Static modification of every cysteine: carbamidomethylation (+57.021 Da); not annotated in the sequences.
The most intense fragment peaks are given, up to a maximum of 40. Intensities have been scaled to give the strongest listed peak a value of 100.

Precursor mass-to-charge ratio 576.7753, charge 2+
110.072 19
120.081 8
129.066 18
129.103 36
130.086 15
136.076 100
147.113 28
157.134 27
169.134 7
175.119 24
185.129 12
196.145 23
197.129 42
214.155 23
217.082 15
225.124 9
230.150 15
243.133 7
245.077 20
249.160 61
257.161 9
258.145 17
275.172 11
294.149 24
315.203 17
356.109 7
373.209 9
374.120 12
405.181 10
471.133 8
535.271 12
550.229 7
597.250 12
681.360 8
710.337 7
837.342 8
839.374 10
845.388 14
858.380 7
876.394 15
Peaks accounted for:
129.10 y1-H2O
130.09 y1-NH3
136.08 Imm-Y
147.11 y1
249.16 a2
257.16 y2-H2O
258.15 y2-NH3
275.17 y2
356.11 internal-EED-H2O
374.12 internal-EED
858.38 y7-H2O
876.39 y7
Interpretation: YIEEDDIQK
Confidence in the match: good, 90%
Lower-ranked matches: nothing close
Chemical formula: C50H77N11O20 | Bond coverage: 3 of 8 | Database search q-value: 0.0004

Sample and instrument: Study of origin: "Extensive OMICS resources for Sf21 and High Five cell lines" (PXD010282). The study covers Spodoptera frugiperda and Trichoplusia ni. Recorded for this sample: strain: Sf21; material: cells; extract: tryptic peptides, high pH reversed-phase prefractionated; method: MaxQuant Andromeda peak list, HCD FTMS. Enzymatic digestion was performed using trypsin. Peaks come from MaxQuant's processed lists, in which most multiply charged fragments are given as 1+.